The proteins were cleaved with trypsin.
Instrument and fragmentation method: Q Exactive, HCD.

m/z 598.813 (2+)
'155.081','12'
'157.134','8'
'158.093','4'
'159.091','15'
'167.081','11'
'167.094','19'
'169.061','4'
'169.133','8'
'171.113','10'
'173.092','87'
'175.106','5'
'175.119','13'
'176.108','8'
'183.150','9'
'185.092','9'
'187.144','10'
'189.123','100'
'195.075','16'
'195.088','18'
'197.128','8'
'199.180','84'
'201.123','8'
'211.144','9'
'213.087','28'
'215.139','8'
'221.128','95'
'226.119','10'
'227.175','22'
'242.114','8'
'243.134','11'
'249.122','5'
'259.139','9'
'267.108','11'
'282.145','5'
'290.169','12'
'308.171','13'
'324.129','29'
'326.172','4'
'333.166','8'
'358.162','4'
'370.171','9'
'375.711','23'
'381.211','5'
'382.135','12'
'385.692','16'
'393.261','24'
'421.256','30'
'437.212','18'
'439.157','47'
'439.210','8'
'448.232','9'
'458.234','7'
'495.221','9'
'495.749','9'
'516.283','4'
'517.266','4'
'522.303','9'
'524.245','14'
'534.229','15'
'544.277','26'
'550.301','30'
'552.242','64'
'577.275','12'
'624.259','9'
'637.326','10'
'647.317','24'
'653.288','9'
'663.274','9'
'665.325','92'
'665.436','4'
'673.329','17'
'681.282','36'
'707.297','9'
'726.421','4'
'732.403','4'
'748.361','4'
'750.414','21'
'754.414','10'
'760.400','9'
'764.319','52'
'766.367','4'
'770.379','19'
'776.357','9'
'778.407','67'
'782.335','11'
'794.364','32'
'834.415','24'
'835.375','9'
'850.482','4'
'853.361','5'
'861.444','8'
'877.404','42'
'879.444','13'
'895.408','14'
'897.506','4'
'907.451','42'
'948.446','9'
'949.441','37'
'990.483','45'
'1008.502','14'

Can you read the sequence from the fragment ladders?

The 2+ precursor ion, m/z 598.813, has neutral mass 1195.611 Da.

The y ladder begins at 19.018 (water plus a proton) and is read from the C-terminus:
y2 189.123: +170.105 = a gap that may be A + V, or G + L/I (this step gives no order)
y3 290.169: +101.046 = T
y 647.317: +357.148 = unidentified residues
y 776.357: +129.040 = E
Delta mass, final y ion to intact peptide (MH+): 420.26 = unidentified residues

b series (read from the N-terminus; start 1.007, a proton):
b2 227.175: +226.168 = a gap consistent with L/I + L/I
b4 421.256: +194.081 = a gap that may be G + H (this step gives no order)
b5 550.301: +129.045 = E
b6 665.325: +115.024 = D
b7 778.407: +113.082 = L/I
b8 907.451: +129.044 = E
b9 1008.502: +101.051 = T
From the final b ion to the whole peptide (MH+ minus water): 170.11 = a gap that may be A + V, or G + L/I (this step gives no order)

These steps get as far as [226.168 Da][194.081 Da]EDLET[170.105 Da], leaving the gaps open. L = Leu or Ile.

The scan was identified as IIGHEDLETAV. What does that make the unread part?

The gap of 226.168 is II, calculated 226.168.
The gap of 194.081 is GH, calculated 194.080.
The gap of 170.105 is AV, calculated 170.106.
Its calculated mass is 1195.608 Da, and the precursor gives 1195.611.

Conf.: 0.99
Assigned peaks:
171.113,y(2)-H2O
189.123,y(2)
199.180,a(2)
227.175,b(2)
290.169,y(3)
308.171,IGH internal
324.129,GHE internal
333.166,b(6)^2
358.162,EDL internal
382.135,HED internal
393.261,a(4)
421.256,b(4)
437.212,IGHE internal
439.157,GHED internal
495.221,HEDL internal
495.749,b(9)-H2O^2
522.303,a(5)
550.301,b(5)
637.326,a(6)
647.317,y(6)
665.325,b(6)
750.414,a(7)
760.400,b(7)-H2O
776.357,y(7)
778.407,b(7)
895.408,y(8)-H2O
907.451,b(8)
990.483,b(9)-H2O
1008.502,b(9)